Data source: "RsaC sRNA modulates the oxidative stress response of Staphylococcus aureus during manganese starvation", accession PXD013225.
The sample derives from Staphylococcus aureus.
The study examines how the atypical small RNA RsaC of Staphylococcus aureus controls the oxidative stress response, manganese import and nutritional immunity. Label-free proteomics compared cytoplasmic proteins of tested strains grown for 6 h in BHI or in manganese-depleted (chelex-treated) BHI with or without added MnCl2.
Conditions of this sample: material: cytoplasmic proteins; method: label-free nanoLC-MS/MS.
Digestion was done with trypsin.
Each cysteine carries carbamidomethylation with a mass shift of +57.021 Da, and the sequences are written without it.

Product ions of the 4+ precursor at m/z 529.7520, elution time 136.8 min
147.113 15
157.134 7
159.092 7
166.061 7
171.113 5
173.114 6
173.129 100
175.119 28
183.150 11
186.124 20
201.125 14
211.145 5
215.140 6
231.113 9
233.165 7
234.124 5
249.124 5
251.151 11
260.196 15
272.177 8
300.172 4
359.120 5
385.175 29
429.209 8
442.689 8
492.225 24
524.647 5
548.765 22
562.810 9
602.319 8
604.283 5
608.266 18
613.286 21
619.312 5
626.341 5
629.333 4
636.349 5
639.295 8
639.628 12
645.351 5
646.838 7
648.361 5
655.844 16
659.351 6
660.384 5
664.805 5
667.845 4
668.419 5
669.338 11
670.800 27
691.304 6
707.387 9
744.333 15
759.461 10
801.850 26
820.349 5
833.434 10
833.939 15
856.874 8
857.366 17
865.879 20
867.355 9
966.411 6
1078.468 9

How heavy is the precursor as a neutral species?
The neutral mass is 2114.979 Da, from (m/z − 1.00728) × 4.

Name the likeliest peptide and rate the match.
- SIGKQDFDEIVDYCRDR (prob. 0.99)

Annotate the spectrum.
171.113 is int IG, 173.129 is a2, 175.119 is y1, 186.124 is int GK, 201.125 is b2, 385.175 is y5^2, 429.209 is int GKQD, 442.689 is y6^2, 492.225 is y7^2, 548.765 is y8^2, 604.283 is y9-H2O^2, 613.286 is y9^2, 629.333 is b6, 639.295 is y15^3, 639.628 is y15^3 isotope, 670.800 is y10^2, 744.333 is y11^2, 801.850 is y12^2, 856.874 is y13-H2O^2, 857.366 is y13-NH3^2, 865.879 is y13^2, 867.355 is y6-NH3, 966.411 is y7-NH3

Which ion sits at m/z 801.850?
m/z 801.850 = y12^2; the last 12 residues (DFDEIVDYCRDR), charge 2+.

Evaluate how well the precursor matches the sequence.
The m/z calculates to 529.7496, so the error is +4.6 ppm.

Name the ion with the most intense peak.
What appears at m/z 173.129 is a2, namely the first 2 residues (SI), charge 1+, minus CO.

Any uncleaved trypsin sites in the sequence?
2 altogether: after K4 and R15.